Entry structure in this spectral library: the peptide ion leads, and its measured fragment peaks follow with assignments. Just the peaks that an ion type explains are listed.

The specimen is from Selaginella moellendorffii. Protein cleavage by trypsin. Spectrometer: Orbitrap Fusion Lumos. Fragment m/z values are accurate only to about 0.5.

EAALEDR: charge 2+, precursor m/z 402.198
* <175.21, 9> = y1
* <201.18, 11> = b2
* <290.20, 48> = y2
* <367.22, 62> = b4-H2O
* <419.27, 100> = y3
* <420.17, 33> = y3 isotope
* <496.39, 30> = b5-H2O
* <497.43, 10> = b5-H2O isotope
* <532.44, 30> = y4
ID confidence: highly likely

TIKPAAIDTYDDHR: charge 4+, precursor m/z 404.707
* <215.17, 3> = b2
* <312.30, 4> = y2
* <345.80, 19> = y8^3
* <392.93, 36> = y10^3
* <452.41, 12> = y7-H2O^2
* <461.47, 100> = y7^2
* <468.22, 62> = y12^3
* <511.44, 4> = b5
* <518.07, 31> = y8^2
* <542.12, 73> = y4
* <543.08, 13> = y4 isotope
* <582.49, 40> = b6
* <583.48, 16> = b6 isotope
ID confidence: almost certain

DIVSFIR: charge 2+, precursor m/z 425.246
* <201.15, 21> = a2
* <229.15, 26> = b2
* <311.49, 3> = y5^2
* <328.23, 15> = b3
* <387.26, 2> = a4
* <415.57, 19> = b4
* <416.45, 27> = parent-H2O^2
* <435.39, 8> = y3
* <436.57, 1> = y3 isotope
* <522.44, 38> = y4
* <523.43, 11> = y4 isotope
* <621.52, 100> = y5
* <622.47, 41> = y5 isotope
* <675.57, 3> = b6
ID confidence: almost certain